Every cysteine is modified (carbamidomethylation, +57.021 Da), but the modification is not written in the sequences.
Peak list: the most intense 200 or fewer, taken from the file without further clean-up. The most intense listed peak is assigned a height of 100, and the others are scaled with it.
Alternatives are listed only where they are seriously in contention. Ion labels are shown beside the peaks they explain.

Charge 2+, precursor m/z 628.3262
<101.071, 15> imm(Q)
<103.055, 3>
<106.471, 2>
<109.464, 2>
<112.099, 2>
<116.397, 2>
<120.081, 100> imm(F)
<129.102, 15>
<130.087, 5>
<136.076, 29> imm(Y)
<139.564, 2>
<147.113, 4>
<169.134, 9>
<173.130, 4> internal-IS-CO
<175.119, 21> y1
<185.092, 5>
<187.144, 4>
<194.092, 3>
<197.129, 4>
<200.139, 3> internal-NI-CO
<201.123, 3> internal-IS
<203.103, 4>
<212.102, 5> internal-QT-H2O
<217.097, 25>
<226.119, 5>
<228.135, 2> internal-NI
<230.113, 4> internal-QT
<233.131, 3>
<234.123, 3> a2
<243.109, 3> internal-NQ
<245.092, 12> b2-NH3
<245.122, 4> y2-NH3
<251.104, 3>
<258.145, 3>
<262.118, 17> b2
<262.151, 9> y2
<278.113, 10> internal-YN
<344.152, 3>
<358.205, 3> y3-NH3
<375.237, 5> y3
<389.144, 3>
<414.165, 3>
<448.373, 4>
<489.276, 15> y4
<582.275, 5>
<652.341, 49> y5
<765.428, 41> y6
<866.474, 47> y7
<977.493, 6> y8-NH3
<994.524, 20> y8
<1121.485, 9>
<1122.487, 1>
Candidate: FNQTLYNISR
Reliability: 99%
PTMs: none
Monoisotopic mass: 1254.6357 Da
Precursor mass error: +1.7 ppm
Bonds covered: 8 of 9
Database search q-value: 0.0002
Observed mass: 1254.638 Da

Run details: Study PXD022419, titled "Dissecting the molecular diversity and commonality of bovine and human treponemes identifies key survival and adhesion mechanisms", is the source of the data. The sample: organism: Treponema pedis; material: cell pellet. The digest was prepared with trypsin. The measurements were made on Q Exactive.